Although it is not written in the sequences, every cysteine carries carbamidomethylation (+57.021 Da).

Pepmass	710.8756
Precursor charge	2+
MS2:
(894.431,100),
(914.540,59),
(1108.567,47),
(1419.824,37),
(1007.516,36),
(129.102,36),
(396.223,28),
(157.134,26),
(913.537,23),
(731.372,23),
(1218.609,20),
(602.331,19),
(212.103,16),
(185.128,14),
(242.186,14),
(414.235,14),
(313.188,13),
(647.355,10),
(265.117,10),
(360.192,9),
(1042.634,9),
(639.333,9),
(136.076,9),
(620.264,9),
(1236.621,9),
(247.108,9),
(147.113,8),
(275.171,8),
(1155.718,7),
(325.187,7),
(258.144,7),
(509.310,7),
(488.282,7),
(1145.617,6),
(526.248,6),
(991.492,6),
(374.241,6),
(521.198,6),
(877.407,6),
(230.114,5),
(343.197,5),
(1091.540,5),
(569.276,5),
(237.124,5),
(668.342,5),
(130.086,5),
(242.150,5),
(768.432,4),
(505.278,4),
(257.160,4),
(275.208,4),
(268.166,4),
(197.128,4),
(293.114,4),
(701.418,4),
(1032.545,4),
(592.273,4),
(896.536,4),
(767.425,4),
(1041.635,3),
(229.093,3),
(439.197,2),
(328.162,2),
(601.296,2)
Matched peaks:
894.431 → y7
1108.567 → y9
1007.516 → y8
129.102 → y1-18
396.223 → b4-18
157.134 → a2
731.372 → y6
1218.609 → y10-18
602.331 → y5
212.103 → QT-18 internal
185.128 → b2
414.235 → b4
313.188 → b3
265.117 → YE-28 internal
136.076 → imm Y
1236.621 → y10
147.113 → y1
275.171 → y2
325.187 → LQT-18 internal
258.144 → y2-17
509.310 → b5-18
488.282 → y4
374.241 → y3
521.198 → YENN internal
877.407 → y7-17
230.114 → QT internal
343.197 → LQT internal
1091.540 → y9-17
130.086 → y1-17
242.150 → LQ internal
257.160 → y2-18
293.114 → YE internal
229.093 → NN internal
328.162 → NNV internal
Shortlist:
* ALQTIYENNVQK, 99%
Mods: none
Calculated monoisotopic mass: 1419.7358 Da
Share of listed intensity explained: 65%
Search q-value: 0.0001
Protein match: Non-lysosomal glucosylceramidase (LOC113497787, A0A7E5VY89)
Location: 822-833
Protein's organism: Trichoplusia ni

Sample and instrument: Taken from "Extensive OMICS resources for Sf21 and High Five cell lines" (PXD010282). The study covers Spodoptera frugiperda and Trichoplusia ni. The peptides come from proteins digested with trypsin. Processing: isotope clusters collapsed and converted to charge 1; other peaks left as measured.